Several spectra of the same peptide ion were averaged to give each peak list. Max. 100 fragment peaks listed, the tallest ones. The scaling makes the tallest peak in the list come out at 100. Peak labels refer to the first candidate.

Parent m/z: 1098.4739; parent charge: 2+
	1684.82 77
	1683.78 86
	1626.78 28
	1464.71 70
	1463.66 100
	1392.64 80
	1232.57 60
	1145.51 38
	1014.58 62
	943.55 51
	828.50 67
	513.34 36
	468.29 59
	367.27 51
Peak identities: 367.27 (y3 +GYK); 828.50 (y7); 943.55 (y8 +D); 1014.58 (y9 +A); 1145.51 (y10 +M); 1232.57 (y11 +S); 1392.64 (y12 +C(+57.02)); 1463.66 (y13 +A); 1626.78 (y14 +Y); 1683.78 (y15 +G); 513.34 (b5); 1464.71 (y13 isotope); 1684.82 (y15 isotope)
Putative IDs: {"LADNVGYAC(+57.02)SMADC(+57.02)TSLGYK": "99%"}
Modifications: carbamidomethylation on C9 and carbamidomethylation on C14
Formula: C91H142N24O33S3
Explained intensity: 93%
Cleavages seen: 10 of 19

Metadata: Species of origin: Zea mays. Fragmentation mode: HCD. Fragment masses are of low resolution, good to about 0.5 m/z.